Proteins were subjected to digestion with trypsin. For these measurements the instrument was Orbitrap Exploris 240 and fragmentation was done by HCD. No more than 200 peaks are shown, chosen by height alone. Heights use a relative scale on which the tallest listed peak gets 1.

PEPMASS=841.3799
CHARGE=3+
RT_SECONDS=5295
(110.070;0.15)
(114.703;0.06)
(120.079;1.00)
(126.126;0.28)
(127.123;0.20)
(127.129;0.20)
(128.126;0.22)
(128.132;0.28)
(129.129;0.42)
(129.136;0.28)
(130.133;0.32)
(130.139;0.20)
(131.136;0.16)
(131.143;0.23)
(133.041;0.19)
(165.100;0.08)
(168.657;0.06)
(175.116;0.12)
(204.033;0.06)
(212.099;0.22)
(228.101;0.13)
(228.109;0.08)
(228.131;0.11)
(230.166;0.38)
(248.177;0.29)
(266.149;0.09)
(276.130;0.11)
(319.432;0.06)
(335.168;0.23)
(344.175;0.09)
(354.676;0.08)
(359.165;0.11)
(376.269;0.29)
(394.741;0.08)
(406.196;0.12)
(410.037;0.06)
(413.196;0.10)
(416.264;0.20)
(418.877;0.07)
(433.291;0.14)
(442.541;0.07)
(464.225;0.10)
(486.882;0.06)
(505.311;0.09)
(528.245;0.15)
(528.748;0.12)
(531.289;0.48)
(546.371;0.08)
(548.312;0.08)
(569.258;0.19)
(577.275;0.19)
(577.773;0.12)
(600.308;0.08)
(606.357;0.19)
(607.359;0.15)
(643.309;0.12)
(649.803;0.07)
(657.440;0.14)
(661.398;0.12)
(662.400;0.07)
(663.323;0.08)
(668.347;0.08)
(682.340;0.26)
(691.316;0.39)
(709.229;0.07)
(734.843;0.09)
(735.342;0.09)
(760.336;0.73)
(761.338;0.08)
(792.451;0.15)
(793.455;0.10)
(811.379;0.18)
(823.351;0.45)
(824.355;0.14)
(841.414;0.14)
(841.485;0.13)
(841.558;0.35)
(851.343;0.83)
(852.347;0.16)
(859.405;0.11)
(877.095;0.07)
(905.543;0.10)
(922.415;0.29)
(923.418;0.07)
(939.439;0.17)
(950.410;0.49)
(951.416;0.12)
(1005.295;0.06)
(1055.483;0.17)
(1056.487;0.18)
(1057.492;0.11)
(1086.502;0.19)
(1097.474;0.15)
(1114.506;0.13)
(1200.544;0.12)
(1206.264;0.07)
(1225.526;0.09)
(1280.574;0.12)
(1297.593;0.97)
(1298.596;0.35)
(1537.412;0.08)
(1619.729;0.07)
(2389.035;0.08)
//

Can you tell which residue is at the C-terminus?
Arginine (R).

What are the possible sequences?
[+229.1629]-SVDC[+57.0215]C[+57.0215]VFQPNFQELYSGSR
Confidence in the match: very strong
Next best: none

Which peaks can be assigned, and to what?
120.08 immonium F
126.13 tag reporter
127.12 tag reporter
127.13 tag reporter
128.13 tag reporter
128.13 tag reporter
129.13 tag reporter
129.14 tag reporter
130.13 tag reporter
130.14 tag reporter
131.14 tag reporter
131.14 tag reporter
133.04 immonium C(cam)
175.12 y1
212.10 internal-PN
230.17 whole tag
276.13 y5-H2O^2
359.17 internal-PNF
406.20 y4
416.26 b2
531.29 b3
569.26 y5
663.32 a4
682.34 y6
691.32 b4
811.38 y7
823.35 a5
824.36 a5 M+1
851.34 b5
852.35 b5 M+1
922.42 y8-NH3
923.42 y8-NH3 M+1
939.44 y8
950.41 b6
951.42 b6 M+1
1086.50 y9
1097.47 b7
1200.54 y10
1225.53 b8
1280.57 y11-NH3
1297.59 y11
1298.60 y11 M+1

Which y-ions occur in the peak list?
y1, y4, y5, y6, y7, y8, y9, y10 and y11.